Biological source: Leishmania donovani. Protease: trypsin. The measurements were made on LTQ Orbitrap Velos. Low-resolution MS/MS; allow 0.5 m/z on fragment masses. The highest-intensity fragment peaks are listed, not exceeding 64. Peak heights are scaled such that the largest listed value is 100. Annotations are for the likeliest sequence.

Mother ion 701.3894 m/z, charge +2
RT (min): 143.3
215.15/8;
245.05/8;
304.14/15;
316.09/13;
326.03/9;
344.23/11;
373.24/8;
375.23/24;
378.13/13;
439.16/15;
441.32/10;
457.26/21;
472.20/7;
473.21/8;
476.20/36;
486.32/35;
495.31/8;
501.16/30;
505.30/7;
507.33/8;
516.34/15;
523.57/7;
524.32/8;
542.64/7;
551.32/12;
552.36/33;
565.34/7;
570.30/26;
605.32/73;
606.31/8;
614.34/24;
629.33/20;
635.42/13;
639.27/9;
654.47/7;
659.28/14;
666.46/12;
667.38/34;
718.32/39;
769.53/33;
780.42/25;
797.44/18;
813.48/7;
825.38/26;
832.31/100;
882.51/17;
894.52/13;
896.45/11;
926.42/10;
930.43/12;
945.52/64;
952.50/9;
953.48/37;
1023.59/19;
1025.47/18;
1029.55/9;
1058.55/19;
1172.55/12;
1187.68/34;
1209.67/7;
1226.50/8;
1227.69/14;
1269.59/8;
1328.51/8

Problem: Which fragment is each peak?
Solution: 304.14 y2 | 375.23 y3 | 476.20 y4 | 605.32 y5 | 718.32 y6 | 832.31 y7 | 945.52 y8 | 473.21 y8^2 | 1058.55 y9 | 1187.68 y10 | 215.15 b2 | 344.23 b3 | 457.26 b4 | 570.30 b5 | 797.44 b7 | 926.42 b8 | 1227.69 b11 | 439.16 b4-H2O | 552.36 b5-H2O | 667.38 b6-NH3 | 780.42 b7-NH3 | 1209.67 b11-H2O | 316.09 a3 | 606.31 y5 M+1

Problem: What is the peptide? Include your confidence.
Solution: TLELLNIETAER
Conf.: 99%
Alternative assignments: none close

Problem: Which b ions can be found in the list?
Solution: b2, b3, b4, b5, b7, b8 and b11.

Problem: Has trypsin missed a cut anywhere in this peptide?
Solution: None present.

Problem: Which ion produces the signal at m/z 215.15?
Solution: Ion b2 is the peak at m/z 215.15: the first 2 residues (TL), charge 1+.

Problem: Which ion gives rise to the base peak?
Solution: The ion y7 accounts for m/z 832.31: the last 7 residues (NIETAER), charge 1+.